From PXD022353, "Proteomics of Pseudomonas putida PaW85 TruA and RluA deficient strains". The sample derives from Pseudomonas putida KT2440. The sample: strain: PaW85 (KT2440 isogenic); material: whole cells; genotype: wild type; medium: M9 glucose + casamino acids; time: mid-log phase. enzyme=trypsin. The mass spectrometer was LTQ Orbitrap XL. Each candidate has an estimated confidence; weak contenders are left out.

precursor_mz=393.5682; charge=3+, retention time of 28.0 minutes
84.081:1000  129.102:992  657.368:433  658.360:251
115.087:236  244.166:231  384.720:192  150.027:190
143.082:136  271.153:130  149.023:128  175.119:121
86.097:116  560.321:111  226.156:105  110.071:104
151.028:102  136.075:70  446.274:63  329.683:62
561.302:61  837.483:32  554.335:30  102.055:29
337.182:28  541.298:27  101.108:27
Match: AAAKPKAPAEPK
Chance of being right: 0.90
PTMs: none; Error: +0.7 ppm; Backbone bonds with an ion: 5 of 11; From protein: DUF2934 domain-containing protein (PP_4054, Q88FN5); Location: 59-70; Species: Pseudomonas putida; Precursor neutral mass: 1177.683 Da; Order taken from the database: A3-K4, P5-A7, P8-E10, P11-K12
Fragment assignments:
244.166: y(2)
541.298: y(5)
271.153: y(5)²⁺
837.483: y(8)
554.335: y(11)²⁺
143.082: b(2)
129.102: y(1)-H2O
226.156: y(2)-H2O
115.087: a(2)
84.081: immonium K-NH3
101.108: immonium K
102.055: immonium E